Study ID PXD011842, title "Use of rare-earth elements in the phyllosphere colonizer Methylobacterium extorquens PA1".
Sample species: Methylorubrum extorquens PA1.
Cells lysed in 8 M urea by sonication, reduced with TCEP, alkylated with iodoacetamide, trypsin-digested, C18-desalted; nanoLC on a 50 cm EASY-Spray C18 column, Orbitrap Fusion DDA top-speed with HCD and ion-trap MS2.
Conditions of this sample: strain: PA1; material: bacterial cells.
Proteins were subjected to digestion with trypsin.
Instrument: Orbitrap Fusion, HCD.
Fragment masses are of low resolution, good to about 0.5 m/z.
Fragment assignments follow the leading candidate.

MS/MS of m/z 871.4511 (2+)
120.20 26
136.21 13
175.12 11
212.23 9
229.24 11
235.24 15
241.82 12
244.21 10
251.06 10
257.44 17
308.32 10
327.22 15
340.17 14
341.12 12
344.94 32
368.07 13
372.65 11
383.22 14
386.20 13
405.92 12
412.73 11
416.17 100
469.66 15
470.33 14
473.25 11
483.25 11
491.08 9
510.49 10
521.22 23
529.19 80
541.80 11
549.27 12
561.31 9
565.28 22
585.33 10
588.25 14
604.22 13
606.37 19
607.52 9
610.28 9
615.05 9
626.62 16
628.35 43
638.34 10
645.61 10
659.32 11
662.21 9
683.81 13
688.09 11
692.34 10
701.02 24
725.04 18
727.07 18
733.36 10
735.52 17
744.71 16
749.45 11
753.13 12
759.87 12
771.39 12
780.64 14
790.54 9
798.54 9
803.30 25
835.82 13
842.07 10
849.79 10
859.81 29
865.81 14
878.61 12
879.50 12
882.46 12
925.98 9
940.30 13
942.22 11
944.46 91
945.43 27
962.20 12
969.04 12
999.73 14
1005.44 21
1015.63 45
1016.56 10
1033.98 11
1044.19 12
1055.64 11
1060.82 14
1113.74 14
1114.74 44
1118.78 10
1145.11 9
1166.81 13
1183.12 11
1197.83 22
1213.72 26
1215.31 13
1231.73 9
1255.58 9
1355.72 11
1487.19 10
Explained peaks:
- y_1, 175.12
- y_5, 604.22
- y_9, 944.46
- y_10, 1015.63
- y_11, 1114.74
- y_12, 1213.72
- b_3, 344.94
- b_4, 416.17
- b_5, 529.19
- b_6, 628.35
- b_8, 798.54
- b_2-H2O, 212.23
- b_3-H2O, 327.22
- b_6-H2O, 610.28
- y_4-NH3 or y_9^2+, 473.25
- y_9 M+1, 945.43
- y_10 M+1, 1016.56
Best hit: [Carbamyl]-DADAIVVAPATANLMAR [fairly confident]
Formula: C73H124N22O25S | Theoretical neutral mass: 1740.8829 Da | Intensity explained: 35% | Cleavages seen: 8 of 16 | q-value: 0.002 | Source protein: Uncharacterized protein (coaBC, A0A2N9ALD6) | Protein positions: 87-103 | Taxon: Methylorubrum extorquens | Precursor neutral mass: 1740.888 Da | Residues whose order the peaks leave open: D1-D3, P9-A12, N13-A16